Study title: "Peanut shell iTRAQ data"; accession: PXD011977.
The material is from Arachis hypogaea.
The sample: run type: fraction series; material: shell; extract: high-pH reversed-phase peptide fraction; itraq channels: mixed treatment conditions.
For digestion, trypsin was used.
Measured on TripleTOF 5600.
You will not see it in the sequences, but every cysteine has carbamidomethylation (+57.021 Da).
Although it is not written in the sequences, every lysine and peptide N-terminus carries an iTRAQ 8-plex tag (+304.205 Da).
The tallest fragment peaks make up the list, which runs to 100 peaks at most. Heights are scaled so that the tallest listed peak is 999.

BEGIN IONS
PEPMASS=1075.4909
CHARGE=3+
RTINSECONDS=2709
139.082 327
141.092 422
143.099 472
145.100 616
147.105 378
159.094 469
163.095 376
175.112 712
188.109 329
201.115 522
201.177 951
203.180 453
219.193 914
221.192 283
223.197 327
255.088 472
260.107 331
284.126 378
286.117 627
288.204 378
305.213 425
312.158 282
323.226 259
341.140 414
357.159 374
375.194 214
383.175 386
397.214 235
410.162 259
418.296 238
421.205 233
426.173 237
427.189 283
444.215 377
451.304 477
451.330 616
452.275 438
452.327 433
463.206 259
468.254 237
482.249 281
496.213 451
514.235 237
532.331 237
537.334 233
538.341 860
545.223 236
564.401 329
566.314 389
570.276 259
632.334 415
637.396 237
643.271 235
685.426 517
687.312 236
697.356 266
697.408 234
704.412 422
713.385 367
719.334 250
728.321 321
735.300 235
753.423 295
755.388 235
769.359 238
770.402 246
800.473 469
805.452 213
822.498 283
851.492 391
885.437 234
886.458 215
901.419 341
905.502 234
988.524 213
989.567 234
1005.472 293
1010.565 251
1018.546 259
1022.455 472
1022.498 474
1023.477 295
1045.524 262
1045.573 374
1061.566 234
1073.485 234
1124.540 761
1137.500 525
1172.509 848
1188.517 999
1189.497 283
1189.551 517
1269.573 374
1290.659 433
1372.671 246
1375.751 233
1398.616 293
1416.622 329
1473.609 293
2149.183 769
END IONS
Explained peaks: 538.341 y2, 685.426 y3, 988.524 y6, 1045.524 y7, 452.275 b1, 566.314 b3, 697.356 b4, 901.419 b6, 1073.485 b8, 1188.517 b9, 1473.609 b12, 305.213 intact tag
Suggested sequence: FGGMGM[Oxidation]GDDPMGAMGAMGGMGGMDFSK
P(correct): 0.70
Other possibilities: FGGMGMGDDPM[Oxidation]GAMGAMGGMGGMDFSK, 0.10
Positional isomers that this scan does not fully resolve.